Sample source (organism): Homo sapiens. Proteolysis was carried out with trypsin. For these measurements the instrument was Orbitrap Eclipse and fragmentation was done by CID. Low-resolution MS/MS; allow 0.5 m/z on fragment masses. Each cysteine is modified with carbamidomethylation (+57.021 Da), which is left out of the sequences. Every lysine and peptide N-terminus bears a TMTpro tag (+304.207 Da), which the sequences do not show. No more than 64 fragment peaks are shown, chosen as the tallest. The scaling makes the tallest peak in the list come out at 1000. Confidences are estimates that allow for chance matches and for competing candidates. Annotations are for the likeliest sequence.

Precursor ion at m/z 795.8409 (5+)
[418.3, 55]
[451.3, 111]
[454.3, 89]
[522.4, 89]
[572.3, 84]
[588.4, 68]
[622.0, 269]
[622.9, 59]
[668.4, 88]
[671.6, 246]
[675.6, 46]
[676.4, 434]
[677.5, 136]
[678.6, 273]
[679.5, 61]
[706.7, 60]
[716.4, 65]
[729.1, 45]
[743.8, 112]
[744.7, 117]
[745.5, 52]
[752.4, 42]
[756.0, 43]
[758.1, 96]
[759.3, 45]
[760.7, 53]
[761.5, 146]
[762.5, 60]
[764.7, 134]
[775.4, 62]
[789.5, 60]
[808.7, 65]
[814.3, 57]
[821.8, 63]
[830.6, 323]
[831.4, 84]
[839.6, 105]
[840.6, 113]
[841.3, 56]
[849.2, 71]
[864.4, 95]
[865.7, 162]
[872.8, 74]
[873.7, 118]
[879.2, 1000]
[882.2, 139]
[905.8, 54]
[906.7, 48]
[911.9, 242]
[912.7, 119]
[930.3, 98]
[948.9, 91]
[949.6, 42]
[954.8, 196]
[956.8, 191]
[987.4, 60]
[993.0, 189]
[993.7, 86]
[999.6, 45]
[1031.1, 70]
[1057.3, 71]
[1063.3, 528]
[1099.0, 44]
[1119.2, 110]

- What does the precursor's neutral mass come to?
  3974.168 Da, which is the difference m/z − 1.00728 multiplied by 5.

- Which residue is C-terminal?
  Lysine, K.

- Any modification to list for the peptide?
  Modifications to report: none.

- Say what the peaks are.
  418.3,b1
451.3,y1
572.3,y7++
588.4,y2
622.0,y8++ or b8++
676.4,b3
677.5,b3 isotope
678.6,y9++
761.5,a4
764.7,y14+++
789.5,b4
840.6,y16+++
865.7,y12++
879.2,y17+++
930.3,y13++
954.8,y19+++
993.0,y20+++
999.6,b6
1063.3,y22+++

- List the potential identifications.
  IEEIPLDQVDIDKENEMLVTVAHFHK
Certainty: 99%

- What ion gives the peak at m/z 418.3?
  mz=418.3; ion=b1; description=the first residue (I), charge 1+